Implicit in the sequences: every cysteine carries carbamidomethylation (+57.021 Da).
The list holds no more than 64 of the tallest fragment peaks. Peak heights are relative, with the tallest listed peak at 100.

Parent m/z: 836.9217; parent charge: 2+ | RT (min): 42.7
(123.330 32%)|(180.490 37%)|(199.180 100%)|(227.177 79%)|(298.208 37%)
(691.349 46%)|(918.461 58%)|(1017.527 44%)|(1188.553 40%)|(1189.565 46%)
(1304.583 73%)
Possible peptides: {"IIAADGDVSDEDLIAR": "highly likely, 90%"}
Calculated monoisotopic mass: 1671.8315 Da
Precursor mass error: -1.6 ppm
Bonds covered: 6 of 15
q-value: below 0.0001
Source protein: DNA gyrase subunit A (gyrA, P9WG47)
Protein positions: 498-513
Organism: Mycobacterium tuberculosis
Measured neutral mass: 1671.829 Da
Order not shown by the fragments: G6-D7, S9-R16
Peak labels:
(123.330 32%) (none)|(180.490 37%) (none)|(199.180 100%) (a(2))|(227.177 79%) (b(2))|(298.208 37%) (b(3))
(691.349 46%) (none)|(918.461 58%) (y(8))|(1017.527 44%) (y(9))|(1188.553 40%) (none)|(1189.565 46%) (y(11))
(1304.583 73%) (y(12))

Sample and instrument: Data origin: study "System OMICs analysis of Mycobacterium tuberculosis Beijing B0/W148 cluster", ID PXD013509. The sample is from Mycobacterium tuberculosis. The sample: material: cells; medium: Middlebrook 7H9 with OADC; extract: whole-cell lysate, in-gel trypsin digest. The peptides result from digestion with trypsin. Acquisition was done on Q Exactive.